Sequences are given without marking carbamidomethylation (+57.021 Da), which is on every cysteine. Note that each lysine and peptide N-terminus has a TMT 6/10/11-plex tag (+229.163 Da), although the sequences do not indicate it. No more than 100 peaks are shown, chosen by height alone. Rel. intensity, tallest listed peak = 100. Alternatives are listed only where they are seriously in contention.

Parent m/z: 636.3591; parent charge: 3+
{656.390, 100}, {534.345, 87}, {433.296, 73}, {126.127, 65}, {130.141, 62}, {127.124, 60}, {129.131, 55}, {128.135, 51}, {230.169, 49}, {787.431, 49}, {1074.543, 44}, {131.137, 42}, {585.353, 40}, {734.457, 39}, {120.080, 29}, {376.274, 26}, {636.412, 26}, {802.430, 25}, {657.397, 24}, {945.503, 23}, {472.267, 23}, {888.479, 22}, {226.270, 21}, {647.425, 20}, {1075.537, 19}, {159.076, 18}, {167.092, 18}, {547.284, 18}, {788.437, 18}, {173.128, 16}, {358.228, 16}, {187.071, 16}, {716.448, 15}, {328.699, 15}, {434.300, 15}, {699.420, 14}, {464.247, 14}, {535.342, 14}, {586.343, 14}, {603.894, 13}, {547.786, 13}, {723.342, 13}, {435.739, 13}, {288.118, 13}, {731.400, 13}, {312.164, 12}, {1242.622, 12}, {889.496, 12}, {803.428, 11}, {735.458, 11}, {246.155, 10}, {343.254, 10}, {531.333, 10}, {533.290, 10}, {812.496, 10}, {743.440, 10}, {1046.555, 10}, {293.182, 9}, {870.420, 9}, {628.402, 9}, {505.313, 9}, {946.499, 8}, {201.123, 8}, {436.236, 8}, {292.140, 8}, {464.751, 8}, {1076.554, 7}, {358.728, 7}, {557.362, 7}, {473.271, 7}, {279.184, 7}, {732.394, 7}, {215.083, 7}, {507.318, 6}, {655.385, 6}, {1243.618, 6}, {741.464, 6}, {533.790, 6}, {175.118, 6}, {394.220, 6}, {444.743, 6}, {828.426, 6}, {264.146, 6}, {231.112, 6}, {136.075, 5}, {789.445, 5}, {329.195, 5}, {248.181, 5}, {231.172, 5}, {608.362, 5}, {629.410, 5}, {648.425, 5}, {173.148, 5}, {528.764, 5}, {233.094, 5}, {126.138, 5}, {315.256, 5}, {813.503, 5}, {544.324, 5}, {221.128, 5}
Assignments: 376.274: y1 | 433.296: y2 | 534.345: y3 | 647.425: y4 | 734.457: y5 | 358.228: b1 | 472.267: b2 | 585.353: b3 | 656.390: b4 | 787.431: b5 | 888.479: b6 | 945.503: b7 | 1074.543: b8 | 716.448: y5-H2O | 1242.622: b10-H2O | 557.362: a3 | 159.076: internal-TG | 173.128: internal-SL-CO | 187.071: internal-GE | 201.123: internal-SL | 215.083: internal-MT-H2O | 233.094: internal-MT | 288.118: internal-TGE | 230.169: tag ion | 126.127: reporter | 127.124: reporter | 128.135: reporter | 129.131: reporter | 130.141: reporter | 131.137: reporter | 231.172: tag ion isotope | 434.300: y2 isotope | 473.271: b2 isotope | 648.425: y4 isotope | 657.397: b4 isotope | 735.458: y5 isotope | 788.437: b5 isotope | 789.445: b5 2nd isotope | 946.499: b7 isotope | 1075.537: b8 isotope | 1243.618: b10-H2O isotope
Peptide candidates:
* QNLAMTGEVSLTGK, 0.99
Modified residues: only the fixed ones
Formula: C76[13C]8H145N19[15N]2O26S
Calculated monoisotopic mass: 1906.0599 Da
Mass error: -2.3 ppm
Explained intensity: 67%
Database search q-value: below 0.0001
Protein: Lon protease homolog, mitochondrial (LONP1, P36776)
Residues: 875-888

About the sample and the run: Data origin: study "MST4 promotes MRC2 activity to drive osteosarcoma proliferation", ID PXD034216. Species: Homo sapiens. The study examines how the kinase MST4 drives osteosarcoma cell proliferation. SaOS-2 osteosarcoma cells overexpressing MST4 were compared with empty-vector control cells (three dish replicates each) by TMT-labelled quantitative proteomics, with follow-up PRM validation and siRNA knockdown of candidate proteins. Recorded for this sample: strain: SaOS-2; material: osteosarcoma cells; tmt mix: MST4 overexpression and empty vector control, three replicates each. enzyme=trypsin. MS instrument: Orbitrap Fusion | fragmentation: HCD.